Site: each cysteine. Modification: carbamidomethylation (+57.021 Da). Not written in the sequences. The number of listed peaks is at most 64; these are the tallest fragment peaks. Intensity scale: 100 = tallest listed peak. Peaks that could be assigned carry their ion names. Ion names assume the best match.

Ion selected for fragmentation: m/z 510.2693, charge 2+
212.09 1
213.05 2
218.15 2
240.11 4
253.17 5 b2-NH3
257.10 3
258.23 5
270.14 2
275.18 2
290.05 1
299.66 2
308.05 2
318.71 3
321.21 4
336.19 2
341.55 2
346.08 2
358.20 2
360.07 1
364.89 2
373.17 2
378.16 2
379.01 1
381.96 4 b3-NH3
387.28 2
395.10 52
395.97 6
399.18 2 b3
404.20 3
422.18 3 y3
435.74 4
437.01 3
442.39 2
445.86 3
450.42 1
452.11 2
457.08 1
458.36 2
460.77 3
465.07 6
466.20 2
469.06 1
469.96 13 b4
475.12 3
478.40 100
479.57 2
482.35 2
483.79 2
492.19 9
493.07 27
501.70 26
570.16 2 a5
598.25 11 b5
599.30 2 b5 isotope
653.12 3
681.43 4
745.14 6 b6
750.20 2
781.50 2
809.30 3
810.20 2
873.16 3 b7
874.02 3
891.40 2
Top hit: IREAQM(+15.99)QK (firm)
Formula: C41H74N14O14S; Error: +1.1 ppm; Matched intensity: 13%; Source protein: Threonine--tRNA ligase 1 (thrS, P18255); Residues: 591-598; Taxon: Bacillus subtilis

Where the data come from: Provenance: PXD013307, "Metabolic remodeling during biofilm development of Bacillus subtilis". Biological source: Bacillus subtilis subsp. subtilis NCIB 3610 = ATCC 6051 = DSM 10. Sample details: strain: NCIB 3610; material: pellicle biofilm cells; time: 28 h. The enzyme used for digestion was trypsin. Spectra were acquired by HCD fragmentation. Fragments were measured at unit resolution, so match them within 0.5 m/z.